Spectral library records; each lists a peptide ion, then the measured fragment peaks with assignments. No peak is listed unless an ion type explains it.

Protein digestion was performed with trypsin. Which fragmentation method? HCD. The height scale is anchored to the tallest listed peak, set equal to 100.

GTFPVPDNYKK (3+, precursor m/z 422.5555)
120.080 (79.7) Imm-F
129.101 (59.5) y1-H2O
130.085 (11.2) y1-NH3
131.081 (10.1) a2
136.075 (19.2) Imm-Y
147.112 (28.1) y1
159.076 (16.1) b2
288.134 (8.6) b3-H2O
382.700 (20.3) y6++
667.338 (7.2) y5
747.371 (8.4) y6-NH3
764.393 (100.0) y6
863.465 (7.2) y7
Confidence: 0.99

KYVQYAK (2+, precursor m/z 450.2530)
84.080 (59.4) Imm-K-NH3
129.102 (100.0) y1-H2O
130.085 (29.0) y1-NH3
136.075 (27.0) Imm-Y
147.112 (56.7) y1
201.122 (9.1) y2-NH3
218.150 (18.0) y2
275.140 (17.2) b2-NH3
381.212 (22.2) y3
441.740 (37.8) parent-NH3++
509.270 (10.6) y4
608.339 (29.1) y5
771.399 (48.1) y6
Confidence: 0.99